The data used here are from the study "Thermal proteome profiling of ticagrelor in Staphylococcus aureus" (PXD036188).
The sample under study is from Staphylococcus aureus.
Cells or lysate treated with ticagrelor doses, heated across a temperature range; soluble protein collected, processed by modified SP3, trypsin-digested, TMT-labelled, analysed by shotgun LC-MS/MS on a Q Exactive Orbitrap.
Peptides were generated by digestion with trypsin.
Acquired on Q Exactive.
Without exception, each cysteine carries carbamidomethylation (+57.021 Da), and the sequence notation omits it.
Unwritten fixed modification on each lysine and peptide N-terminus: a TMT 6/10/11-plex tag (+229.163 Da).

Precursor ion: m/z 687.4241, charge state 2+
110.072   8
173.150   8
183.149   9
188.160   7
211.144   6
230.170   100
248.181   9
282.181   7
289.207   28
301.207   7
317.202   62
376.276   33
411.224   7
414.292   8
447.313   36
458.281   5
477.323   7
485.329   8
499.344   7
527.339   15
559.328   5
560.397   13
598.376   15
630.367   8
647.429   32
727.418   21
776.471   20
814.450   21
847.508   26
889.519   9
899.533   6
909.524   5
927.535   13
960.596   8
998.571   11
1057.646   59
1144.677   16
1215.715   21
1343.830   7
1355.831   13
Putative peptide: SPLAESIAK
Estimated confidence: 0.99
PTMs: only the fixed ones | Elemental formula: C56[13C]8H110N12[15N]2O18 | Calculated monoisotopic mass: 1372.8332 Da | Error: +0.4 ppm | Intensity explained: 79% | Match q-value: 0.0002 | Observed mass: 1372.834 Da | Residues whose order the peaks leave open: none
Marked peaks: 183.149 internal-PL-CO | 211.144 internal-PL | 230.170 whole tag | 282.181 internal-PLA | 289.207 a1+ | 317.202 b1+ | 376.276 y1+ | 411.224 internal-PLAE | 447.313 y2+ | 499.344 a3+ | 527.339 b3+ | 560.397 y3+ | 598.376 b4+ | 647.429 y4+ | 727.418 b5+ | 776.471 y5+ | 814.450 b6+ | 847.508 y6+ | 909.524 b7-H2O+ | 927.535 b7+ | 960.596 y7+ | 998.571 b8+ | 1057.646 y8+